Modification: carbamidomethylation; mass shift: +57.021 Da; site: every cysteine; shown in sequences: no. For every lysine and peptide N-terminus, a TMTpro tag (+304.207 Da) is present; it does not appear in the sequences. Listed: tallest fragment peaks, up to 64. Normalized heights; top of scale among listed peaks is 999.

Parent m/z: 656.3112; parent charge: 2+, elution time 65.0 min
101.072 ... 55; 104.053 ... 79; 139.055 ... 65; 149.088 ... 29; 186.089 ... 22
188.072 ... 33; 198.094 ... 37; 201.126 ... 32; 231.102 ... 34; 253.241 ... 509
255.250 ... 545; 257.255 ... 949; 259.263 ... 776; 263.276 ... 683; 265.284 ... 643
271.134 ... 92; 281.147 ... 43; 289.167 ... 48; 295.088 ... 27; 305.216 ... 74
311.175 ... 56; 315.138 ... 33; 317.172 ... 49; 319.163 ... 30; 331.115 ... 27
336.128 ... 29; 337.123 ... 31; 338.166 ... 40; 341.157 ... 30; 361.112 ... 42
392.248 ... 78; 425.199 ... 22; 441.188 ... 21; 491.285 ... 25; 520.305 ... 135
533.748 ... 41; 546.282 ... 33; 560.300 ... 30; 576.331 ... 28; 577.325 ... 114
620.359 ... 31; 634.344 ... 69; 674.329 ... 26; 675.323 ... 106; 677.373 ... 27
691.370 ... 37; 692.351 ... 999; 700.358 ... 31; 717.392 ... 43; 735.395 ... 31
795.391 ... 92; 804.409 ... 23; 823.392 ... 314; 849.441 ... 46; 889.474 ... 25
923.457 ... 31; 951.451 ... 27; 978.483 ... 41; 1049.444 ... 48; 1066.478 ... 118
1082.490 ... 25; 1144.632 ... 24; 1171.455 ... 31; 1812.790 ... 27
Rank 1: SQGDMQDLN - 99%
Chemical formula: C46[13C]7H87N13[15N]2O21S; Precursor mass error: -1.4 ppm; Intensity explained: 28%; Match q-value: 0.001; Residues whose order the peaks leave open: L8-N9
Fragment matches: b1 at 392.25, b2 at 520.31, b3 at 577.33, b4 at 692.35, b5 at 823.39, b6 at 951.45, b7 at 1066.48, b3-NH3 at 560.30, b4-NH3 at 675.32, b7-NH3 at 1049.44, a6 at 923.46, Q immonium at 101.07, M immonium at 104.05, whole tag at 305.22

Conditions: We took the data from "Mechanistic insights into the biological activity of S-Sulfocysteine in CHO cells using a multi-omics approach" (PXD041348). The analysed material came from Cricetulus griseus. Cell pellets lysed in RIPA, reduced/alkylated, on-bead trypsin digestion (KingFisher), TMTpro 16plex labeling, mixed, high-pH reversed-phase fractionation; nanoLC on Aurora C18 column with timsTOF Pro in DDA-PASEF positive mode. The sample: run type: fraction series; strain: CHO-K1 GS; material: cells; extract: tryptic peptides, high pH reversed-phase fraction; fraction: fraction 1. Protease: trypsin. Mass spectrometer: timsTOF Pro.